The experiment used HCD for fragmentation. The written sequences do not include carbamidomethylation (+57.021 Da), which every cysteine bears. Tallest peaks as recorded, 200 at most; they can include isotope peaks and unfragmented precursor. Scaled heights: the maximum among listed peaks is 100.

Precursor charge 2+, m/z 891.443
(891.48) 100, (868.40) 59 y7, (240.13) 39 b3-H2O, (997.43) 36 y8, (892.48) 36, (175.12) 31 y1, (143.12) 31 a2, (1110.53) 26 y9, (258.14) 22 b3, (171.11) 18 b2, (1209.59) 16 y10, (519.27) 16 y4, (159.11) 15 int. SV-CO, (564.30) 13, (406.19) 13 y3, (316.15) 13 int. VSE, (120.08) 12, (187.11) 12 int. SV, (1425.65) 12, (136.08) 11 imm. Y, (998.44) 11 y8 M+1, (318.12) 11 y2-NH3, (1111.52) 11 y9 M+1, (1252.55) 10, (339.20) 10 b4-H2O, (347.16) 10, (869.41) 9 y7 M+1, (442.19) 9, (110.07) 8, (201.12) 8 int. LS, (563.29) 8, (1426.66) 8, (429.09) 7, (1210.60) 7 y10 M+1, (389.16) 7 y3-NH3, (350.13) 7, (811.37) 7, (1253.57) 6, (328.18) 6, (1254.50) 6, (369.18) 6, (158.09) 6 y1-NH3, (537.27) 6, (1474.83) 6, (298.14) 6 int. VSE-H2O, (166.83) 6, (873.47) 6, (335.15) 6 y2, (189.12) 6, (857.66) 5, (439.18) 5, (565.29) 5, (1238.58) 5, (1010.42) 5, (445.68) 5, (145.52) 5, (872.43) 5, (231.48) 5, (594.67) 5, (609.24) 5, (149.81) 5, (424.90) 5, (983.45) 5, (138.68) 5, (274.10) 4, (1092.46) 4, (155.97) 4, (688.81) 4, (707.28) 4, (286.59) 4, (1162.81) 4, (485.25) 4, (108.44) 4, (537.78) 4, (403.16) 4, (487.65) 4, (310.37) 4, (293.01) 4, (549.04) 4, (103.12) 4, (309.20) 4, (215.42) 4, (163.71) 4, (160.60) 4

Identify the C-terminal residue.
Arginine, symbol R.

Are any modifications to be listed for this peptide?
Nope.

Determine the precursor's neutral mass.
Subtract 1.00728 from the m/z and multiply the result by 2: 1780.871 Da.

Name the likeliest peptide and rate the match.
GLSVSEVIEGYEIACR
Confidence in the match: secure, 99%

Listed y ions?
y1, y2, y3, y4, y7, y8, y9 and y10.